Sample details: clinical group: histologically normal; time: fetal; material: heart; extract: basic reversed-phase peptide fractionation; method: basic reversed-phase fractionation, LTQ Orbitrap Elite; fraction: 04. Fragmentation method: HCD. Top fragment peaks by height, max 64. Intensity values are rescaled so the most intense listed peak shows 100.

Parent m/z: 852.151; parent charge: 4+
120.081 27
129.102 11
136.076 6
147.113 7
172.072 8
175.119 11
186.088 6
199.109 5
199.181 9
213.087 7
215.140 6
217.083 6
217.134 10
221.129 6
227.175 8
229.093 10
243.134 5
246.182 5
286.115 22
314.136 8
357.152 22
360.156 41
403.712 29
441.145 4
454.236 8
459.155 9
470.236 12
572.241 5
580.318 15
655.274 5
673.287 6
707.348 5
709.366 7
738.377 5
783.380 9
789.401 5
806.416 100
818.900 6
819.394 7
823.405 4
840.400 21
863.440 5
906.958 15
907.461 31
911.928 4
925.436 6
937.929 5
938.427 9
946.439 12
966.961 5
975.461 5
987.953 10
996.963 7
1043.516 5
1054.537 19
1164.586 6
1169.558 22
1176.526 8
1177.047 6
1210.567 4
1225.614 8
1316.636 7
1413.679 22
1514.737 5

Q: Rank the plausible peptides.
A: (carb)-GAGGALFVHRDTPENNPDTPFDFTPENYKR (confidence 99%)

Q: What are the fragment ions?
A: 175.119 -> y1, 580.318 -> y4, 709.366 -> y5, 806.416 -> y6, 403.712 -> y6²⁺, 907.461 -> y7, 454.236 -> y7²⁺, 1054.537 -> y8, 1169.558 -> y9, 1316.636 -> y10, 1413.679 -> y11, 707.348 -> y11²⁺, 1514.737 -> y12, 172.072 -> b2, 229.093 -> b3, 286.115 -> b4, 357.152 -> b5, 470.236 -> b6, 1225.614 -> b12, 783.380 -> b15²⁺, 840.400 -> b16²⁺, 946.439 -> b18²⁺, 996.963 -> b19²⁺, 1176.526 -> b22²⁺, 911.928 -> y15-H2O²⁺, 937.929 -> b18-NH3²⁺, 987.953 -> b19-H2O²⁺, 186.088 -> internal AGG, 199.109 -> internal TP, 213.087 -> internal PD, 217.083 -> internal DT, 314.136 -> internal DTP, 360.156 -> internal PFD, 673.287 -> internal PDTPFD, 120.081 -> Imm-F, 136.076 -> Imm-Y, 938.427 -> b18-NH3²⁺ iso1

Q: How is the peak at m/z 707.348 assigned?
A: That peak, m/z 707.348, is y11²⁺: the last 11 residues (PFDFTPENYKR), charge 2+.